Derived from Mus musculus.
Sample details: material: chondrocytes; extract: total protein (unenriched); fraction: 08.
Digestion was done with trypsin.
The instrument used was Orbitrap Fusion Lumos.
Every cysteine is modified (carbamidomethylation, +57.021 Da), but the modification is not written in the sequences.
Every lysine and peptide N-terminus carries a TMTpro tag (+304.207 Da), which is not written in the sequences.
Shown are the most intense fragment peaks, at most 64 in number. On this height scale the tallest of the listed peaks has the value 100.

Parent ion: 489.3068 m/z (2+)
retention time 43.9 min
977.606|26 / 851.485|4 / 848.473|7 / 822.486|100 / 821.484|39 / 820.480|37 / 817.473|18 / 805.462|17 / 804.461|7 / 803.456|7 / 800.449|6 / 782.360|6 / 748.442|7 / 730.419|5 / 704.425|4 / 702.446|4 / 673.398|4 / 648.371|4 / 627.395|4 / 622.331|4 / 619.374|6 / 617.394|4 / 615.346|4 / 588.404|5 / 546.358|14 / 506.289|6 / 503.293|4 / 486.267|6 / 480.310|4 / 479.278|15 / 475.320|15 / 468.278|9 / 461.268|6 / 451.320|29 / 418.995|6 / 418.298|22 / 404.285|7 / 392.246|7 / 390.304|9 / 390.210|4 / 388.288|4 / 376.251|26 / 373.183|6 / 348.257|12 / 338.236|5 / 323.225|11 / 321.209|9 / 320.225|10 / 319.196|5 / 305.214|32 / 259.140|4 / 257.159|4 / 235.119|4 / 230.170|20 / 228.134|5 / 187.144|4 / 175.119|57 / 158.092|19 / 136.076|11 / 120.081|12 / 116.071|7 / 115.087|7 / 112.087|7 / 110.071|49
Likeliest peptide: AVLGGTR
Posterior probability: 0.95
Could also be: nothing close
Monoisotopic mass: 976.5990 Da | Error: +0.0 ppm | Matched intensity: 28% | Bond coverage: 5 of 6 | Source protein: Protein-tyrosine sulfotransferase 2 (Tpst2, O88856) | Species: Mus musculus | Order not fixed by the main ion series: none
Fragment ions:
112.087,imm. R-NH3
158.092,y1-NH3
175.119,y1
228.134,LGG internal
259.140,y2-NH3
305.214,intact tag
348.257,a1
373.183,y4-NH3
376.251,b1
390.210,y4
475.320,b2
486.267,y5-NH3
503.293,y5
588.404,b3
702.446,b5
977.606,precursor